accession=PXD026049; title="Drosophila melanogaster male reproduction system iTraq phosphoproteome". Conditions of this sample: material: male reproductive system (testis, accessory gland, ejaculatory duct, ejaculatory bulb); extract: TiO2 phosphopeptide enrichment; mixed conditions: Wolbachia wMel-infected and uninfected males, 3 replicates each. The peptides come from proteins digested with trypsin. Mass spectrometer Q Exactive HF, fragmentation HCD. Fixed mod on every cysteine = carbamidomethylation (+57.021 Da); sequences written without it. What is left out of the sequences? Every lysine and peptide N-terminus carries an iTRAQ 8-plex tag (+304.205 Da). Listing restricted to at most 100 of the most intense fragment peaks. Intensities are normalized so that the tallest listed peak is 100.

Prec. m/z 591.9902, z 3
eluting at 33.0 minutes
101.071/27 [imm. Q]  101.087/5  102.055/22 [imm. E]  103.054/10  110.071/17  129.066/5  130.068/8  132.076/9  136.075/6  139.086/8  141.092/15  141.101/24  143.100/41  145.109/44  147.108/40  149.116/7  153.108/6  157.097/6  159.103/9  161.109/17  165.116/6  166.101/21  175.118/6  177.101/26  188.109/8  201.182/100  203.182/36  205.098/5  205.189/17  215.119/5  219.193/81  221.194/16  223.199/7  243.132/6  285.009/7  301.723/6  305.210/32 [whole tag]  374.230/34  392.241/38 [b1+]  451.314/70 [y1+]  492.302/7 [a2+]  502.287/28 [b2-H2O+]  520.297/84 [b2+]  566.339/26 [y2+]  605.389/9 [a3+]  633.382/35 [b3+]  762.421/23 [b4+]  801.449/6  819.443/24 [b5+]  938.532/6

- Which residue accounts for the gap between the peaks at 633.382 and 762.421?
  A gap of 129.039 fits glutamate (E), residue mass 129.043.

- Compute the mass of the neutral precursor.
  From (m/z − 1.00728) × 3 we get 1772.949 Da.

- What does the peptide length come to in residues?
  Length: 10 residues.

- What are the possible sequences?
  SQLEGFNQDK (high, 99%)

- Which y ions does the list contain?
  y1 and y2.